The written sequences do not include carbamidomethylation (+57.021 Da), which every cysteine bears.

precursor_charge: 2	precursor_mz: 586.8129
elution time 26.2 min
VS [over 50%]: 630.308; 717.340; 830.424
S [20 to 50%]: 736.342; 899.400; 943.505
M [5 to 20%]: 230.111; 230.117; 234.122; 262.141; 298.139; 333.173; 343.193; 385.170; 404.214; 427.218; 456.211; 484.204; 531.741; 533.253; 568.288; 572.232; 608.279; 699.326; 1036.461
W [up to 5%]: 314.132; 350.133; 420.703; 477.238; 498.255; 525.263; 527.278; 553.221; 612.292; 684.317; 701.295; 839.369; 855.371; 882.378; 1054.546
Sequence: TQIISPEAADK
Estimated probability: 99%
Calculated monoisotopic mass: 1171.6085 Da; Error: +2.4 ppm; Matched intensity: 71%; Cleavages seen: 8 of 10; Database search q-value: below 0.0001; Measured neutral mass: 1171.611 Da; Residues whose order the peaks leave open: T1-Q2, D10-K11
Peak labels: 717.340 y7 | 630.308 y6 | 830.424 y8 | 943.505 y9 | 404.214 y4 | 298.139 PEA internal | 343.193 b3 | 484.204 PEAAD internal | 230.111 b2 | 385.170 SPEA internal | 333.173 y3 | 533.253 y5 | 427.218 ISPE internal | 699.326 y7-H2O | 262.141 y2 | 612.292 y6-H2O | 314.132 SPE internal | 527.278 y10-H2O(2+) | 1054.546 y10-NH3

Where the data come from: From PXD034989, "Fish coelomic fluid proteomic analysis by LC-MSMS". Enzyme used for proteolysis: trypsin. Analysis was carried out on timsTOF Pro.